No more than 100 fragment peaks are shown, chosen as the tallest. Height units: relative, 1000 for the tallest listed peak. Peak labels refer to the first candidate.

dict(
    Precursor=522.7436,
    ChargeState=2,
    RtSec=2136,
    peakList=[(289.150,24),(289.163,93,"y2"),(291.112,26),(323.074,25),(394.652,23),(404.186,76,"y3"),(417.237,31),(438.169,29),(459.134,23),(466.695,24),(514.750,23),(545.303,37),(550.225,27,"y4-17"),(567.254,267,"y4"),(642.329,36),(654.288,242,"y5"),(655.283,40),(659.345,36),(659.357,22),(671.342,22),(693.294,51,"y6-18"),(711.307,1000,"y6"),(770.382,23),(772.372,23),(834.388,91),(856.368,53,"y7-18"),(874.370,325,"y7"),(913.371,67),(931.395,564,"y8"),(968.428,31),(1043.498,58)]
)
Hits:
* LGYGSYDNR: firm, 99%
Modifications: none
Calculated mass: 1043.4672 Da
Mass error: +5.2 ppm
Intensity explained: 79%
Cleavages seen: 7 of 8
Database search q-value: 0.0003

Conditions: Protease: trypsin. Instrument used: timsTOF HT.